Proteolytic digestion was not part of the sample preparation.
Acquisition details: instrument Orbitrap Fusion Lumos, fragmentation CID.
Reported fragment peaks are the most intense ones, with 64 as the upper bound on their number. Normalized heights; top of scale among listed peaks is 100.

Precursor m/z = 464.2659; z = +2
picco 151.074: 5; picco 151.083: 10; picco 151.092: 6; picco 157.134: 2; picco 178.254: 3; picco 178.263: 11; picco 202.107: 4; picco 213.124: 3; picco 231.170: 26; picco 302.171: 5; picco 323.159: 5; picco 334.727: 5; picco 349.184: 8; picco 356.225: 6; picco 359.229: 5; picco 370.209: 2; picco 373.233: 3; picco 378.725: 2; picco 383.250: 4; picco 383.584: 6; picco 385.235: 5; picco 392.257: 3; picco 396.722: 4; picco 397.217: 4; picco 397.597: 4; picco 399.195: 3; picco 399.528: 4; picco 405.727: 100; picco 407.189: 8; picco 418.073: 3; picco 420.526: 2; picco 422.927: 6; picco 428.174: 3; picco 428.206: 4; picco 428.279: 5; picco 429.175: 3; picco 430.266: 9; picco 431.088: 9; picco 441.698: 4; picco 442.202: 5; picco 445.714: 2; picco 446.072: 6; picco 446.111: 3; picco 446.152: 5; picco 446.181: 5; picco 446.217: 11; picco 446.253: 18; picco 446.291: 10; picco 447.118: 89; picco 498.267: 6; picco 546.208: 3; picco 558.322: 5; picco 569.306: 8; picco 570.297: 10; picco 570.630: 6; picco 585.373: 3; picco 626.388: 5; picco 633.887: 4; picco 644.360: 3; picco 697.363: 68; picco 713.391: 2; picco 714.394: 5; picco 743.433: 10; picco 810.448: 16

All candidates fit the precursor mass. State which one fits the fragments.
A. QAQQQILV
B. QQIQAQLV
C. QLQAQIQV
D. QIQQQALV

B (QQIQAQLV). A count of matched b and y ions gives 3 for A, 9 for B, 5 for C and 7 for D.

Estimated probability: 99%
Fragment assignments: 231.170 [y2 +LV], 359.229 [y3 +Q], 430.266 [y4 +A], 558.322 [y5 +Q], 370.209 [b3 +QQI], 498.267 [b4 +Q], 569.306 [b5 +A], 697.363 [b6 +Q], 810.448 [b7 +L]